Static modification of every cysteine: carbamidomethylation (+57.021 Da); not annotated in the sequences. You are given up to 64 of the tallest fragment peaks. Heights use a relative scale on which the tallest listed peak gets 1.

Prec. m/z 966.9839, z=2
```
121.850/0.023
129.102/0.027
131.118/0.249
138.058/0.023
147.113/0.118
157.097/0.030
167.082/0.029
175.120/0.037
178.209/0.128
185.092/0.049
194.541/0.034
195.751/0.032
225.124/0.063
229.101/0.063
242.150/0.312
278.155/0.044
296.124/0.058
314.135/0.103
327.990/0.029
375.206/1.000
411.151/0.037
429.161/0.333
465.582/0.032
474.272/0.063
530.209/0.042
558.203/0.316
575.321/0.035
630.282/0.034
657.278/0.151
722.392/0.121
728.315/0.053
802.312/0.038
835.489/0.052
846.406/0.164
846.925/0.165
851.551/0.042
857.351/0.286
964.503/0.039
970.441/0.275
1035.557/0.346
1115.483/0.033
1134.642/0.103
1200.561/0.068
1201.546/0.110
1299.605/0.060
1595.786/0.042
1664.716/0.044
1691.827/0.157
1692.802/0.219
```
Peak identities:
- y1 +K, 147.113
- y2 +M, 278.155
- y3 +P, 375.206
- y4 +V, 474.272
- y5 +T, 575.321
- y6 +F, 722.392
- y7 +I, 835.489
- y8 +E, 964.503
- y9 +A, 1035.557
- y10 +V, 1134.642
- y15, 1691.827
- y15(2+), 846.406
- b2 +LQ, 242.150
- y1-H2O, 129.102
- b2-NH3, 225.124
- internal-PS-CO, 157.097
- internal-PS-H2O, 167.082
- internal-PS, 185.092
- internal-PM, 229.101
- internal-PSE-H2O, 296.124
- internal-PSE, 314.135
- internal-PSED, 429.161
- internal-PSEDE, 558.203
- internal-PSEDEV, 657.278
Likeliest peptide: LQPSEDEVAEIFTVPMK - very strong, 99%
Formula: C86H137N19O29S | Calculated mass: 1931.9550 Da | Bonds covered: 11 of 16 | Protein match: Nucleoside diphosphate-linked moiety X motif 8-like (LOC113497495, A0A7E5VWZ9) | Protein positions: 143-159 | Order taken from the database: L1-Q2, P3-E7

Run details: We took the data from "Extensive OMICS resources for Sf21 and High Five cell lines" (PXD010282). Species in the dataset: Spodoptera frugiperda and Trichoplusia ni. Recorded for this sample: strain: High Five; material: cells; extract: tryptic peptides, high pH reversed-phase prefractionated; method: MaxQuant Andromeda peak list, HCD FTMS. Peptides were produced with trypsin as the protease. Where isotope peaks gave a fragment's charge, it was converted to its singly charged m/z.